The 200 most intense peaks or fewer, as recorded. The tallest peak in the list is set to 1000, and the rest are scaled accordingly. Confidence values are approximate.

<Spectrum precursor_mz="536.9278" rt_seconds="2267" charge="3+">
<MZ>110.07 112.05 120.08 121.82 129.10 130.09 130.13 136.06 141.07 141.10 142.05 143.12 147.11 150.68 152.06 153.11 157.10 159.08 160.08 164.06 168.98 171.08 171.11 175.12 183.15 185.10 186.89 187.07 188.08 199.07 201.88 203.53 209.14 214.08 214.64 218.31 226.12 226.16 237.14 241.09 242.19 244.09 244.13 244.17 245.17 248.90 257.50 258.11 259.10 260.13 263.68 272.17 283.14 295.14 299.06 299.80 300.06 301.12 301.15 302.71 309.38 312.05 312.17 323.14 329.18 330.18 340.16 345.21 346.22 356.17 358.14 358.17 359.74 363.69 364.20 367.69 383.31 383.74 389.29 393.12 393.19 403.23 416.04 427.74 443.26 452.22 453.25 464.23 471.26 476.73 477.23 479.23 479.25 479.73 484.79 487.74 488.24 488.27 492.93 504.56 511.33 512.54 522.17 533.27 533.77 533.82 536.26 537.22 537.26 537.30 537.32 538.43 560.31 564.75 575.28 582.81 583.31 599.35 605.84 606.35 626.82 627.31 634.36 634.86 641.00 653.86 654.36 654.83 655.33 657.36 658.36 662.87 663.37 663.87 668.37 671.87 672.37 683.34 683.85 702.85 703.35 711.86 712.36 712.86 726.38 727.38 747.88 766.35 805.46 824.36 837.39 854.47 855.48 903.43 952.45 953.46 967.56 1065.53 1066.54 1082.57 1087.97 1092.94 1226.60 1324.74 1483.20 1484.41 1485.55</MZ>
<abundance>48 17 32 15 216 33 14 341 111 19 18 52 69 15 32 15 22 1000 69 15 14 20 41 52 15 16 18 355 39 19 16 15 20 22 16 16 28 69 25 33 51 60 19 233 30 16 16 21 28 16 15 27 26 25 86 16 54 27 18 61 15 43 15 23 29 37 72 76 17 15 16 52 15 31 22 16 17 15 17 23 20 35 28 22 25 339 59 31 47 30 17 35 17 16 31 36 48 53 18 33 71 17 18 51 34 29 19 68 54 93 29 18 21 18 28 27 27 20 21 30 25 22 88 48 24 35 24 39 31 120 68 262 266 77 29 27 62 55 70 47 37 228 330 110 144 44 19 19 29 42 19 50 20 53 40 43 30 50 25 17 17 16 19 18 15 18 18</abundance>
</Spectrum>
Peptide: DAGGGSVLKS(ph)PSQTPK [0.99]
Chemical formula: C64H110N19O27P; Precursor error: +3.7 ppm; Bonds covered: 13 of 15; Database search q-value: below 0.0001; Taxon: Homo sapiens
Peak annotations: 147.11: y1, 244.17: y2, 345.21: y3, 560.31: y5, 657.36: y6, 329.18: y6^2, 824.36: y7, 952.45: y8, 476.73: y8^2, 1065.53: y9, 533.27: y9^2, 582.81: y10^2, 654.83: y12^2, 683.34: y13^2, 711.86: y14^2, 187.07: b2, 244.09: b3, 301.12: b4, 358.14: b5, 129.10: y1-H2O, 130.09: y1-NH3, 226.16: y2-H2O, 726.38: y7-H3PO4, 363.69: y7-H3PO4^2, 854.47: y8-H3PO4, 427.74: y8-H3PO4^2, 967.56: y9-H3PO4, 533.82: y10-H3PO4^2, 605.84: y12-H3PO4^2, 634.36: y13-H3PO4^2, 662.87: y14-H3PO4^2, 702.85: y14-H2O^2, 159.08: a2, 226.12: internal GSV-H2O, 242.19: internal LK, 244.13: internal GSV, 259.10: internal GGGS, 301.15: internal GGSV, 160.08: a2 isotope, 188.08: b2 isotope, 245.17: y2 isotope, 346.22: y3 isotope, 364.20: y7-H3PO4^2 isotope, 477.23: y8^2 isotope, 533.77: y9^2 isotope, 583.31: y10^2 isotope, 606.35: y12-H3PO4^2 isotope, 634.86: y13-H3PO4^2 isotope, 655.33: y12^2 isotope, 658.36: y6 isotope, 663.37: y14-H3PO4^2 isotope, 663.87: y14-H3PO4^2 2nd isotope, 683.85: y13^2 isotope, 703.35: y14-H2O^2 isotope, 712.36: y14^2 isotope, 712.86: y14^2 2nd isotope, 727.38: y7-H3PO4 isotope, 855.48: y8-H3PO4 isotope, 953.46: y8 isotope, 1066.54: y9 isotope

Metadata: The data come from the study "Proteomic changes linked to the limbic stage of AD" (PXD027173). Organism: Homo sapiens. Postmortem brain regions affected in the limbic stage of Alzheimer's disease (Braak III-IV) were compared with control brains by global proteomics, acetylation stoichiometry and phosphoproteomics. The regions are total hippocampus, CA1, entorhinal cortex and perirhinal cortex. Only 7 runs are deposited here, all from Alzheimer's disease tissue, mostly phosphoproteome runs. The sample: material: brain tissue, perirhinal cortex; clinical group: Alzheimer's disease (Braak stage III-IV); extract: Fe(III)-IMAC phosphopeptide enrichment. The proteins underwent trypsin digestion. Tandem mass spectra were obtained on Q Exactive HF by means of HCD fragmentation.